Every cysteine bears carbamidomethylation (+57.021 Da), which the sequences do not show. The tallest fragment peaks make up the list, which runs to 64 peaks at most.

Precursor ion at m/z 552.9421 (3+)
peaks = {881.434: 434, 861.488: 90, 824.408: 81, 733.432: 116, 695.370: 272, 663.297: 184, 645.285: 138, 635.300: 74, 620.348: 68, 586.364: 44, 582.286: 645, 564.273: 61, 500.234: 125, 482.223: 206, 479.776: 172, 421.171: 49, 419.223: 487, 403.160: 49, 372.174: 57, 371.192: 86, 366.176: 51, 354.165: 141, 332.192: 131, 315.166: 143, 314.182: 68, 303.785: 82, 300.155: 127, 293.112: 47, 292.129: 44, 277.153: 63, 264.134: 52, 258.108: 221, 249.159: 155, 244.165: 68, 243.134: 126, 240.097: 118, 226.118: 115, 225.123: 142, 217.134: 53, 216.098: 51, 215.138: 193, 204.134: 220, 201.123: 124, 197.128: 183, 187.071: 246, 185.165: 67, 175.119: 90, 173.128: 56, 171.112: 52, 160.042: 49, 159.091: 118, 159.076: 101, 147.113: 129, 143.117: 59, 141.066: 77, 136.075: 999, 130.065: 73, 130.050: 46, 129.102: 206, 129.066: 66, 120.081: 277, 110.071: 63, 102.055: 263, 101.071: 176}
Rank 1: ELEQYIGELYSQGK - 0.99
Chemical formula: C74H113N17O26 | Theoretical neutral mass: 1655.8043 Da | Matched intensity: 77% | Bond coverage: 12 of 13 | Stretches of unproven order: E1-L2
Fragment matches:
| m/z | ion |
|---|---|
| 136.08 | immonium Y |
| 582.29 | y5 |
| 419.22 | y4 |
| 881.43 | y8 |
| 695.37 | y6 |
| 102.06 | a1 |
| 187.07 | int(GE) |
| 258.11 | int(EQ) |
| 204.13 | y2 |
| 129.10 | y1-18 |
| 482.22 | b4-18 |
| 215.14 | a2 |
| 663.30 | b5 |
| 101.07 | immonium Q |
| 249.16 | int(YI-28) |
| 315.17 | y3-17 |
| 225.12 | b2-18 |
| 354.17 | b3-18 |
| 645.29 | b5-18 |
| 332.19 | y3 |
| 147.11 | y1 |
| 300.16 | int(IGE) |
| 243.13 | b2 |
| 500.23 | b4 |
| 240.10 | int(EQ-18) |
| 159.08 | int(GE-28) |
| 371.19 | int(LEQ) |
| 824.41 | y7 |
| 635.30 | a5 |
| 314.18 | y3-18 |
| 277.15 | int(YI) |
| 564.27 | y5-18 |
| 143.12 | int(IG-28) |
| 372.17 | b3 |
| 264.13 | int(QY-28) |
| 171.11 | int(IG) |
| 216.10 | int(SQ) |
| 403.16 | int(EQY-18) |
| 421.17 | int(EQY) |
| 292.13 | int(QY) |

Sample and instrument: Species of origin: Actinia fragacea. Protease used: trypsin. These spectra were measured on Q Exactive HF.